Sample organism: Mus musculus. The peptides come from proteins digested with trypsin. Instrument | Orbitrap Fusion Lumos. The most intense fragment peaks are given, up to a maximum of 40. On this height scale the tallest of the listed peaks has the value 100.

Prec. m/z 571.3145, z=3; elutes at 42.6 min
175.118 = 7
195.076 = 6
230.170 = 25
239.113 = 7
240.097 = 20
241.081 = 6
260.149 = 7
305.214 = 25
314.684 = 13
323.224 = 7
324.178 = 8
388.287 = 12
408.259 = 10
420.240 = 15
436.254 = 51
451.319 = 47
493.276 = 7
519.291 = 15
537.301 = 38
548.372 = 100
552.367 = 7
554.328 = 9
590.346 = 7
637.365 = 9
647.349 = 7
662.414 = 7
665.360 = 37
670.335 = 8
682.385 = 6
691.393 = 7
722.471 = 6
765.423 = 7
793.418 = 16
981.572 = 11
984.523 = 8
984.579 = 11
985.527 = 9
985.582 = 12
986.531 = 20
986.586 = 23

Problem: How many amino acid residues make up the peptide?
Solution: Length: 9 residues.

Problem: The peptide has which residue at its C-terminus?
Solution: Lysine, written K.

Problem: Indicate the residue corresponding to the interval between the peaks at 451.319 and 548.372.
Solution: Difference 97.053, in line with proline (P) (residue mass 97.053).

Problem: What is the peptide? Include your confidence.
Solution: (+304.21)-MTQQQENPK(+304.21)
Confidence in the match: almost certain, 99%

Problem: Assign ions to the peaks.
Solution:
- whole tag, 305.21
- a1, 408.26
- b1, 436.25
- y1, 451.32
- b2-18, 519.29
- b2, 537.30
- y2, 548.37
- a3, 637.37
- b3-18, 647.35
- y3, 662.41
- b3, 665.36
- a4, 765.42
- b4, 793.42

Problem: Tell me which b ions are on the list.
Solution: b1, b2, b3 and b4.

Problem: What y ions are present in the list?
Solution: y1, y2 and y3.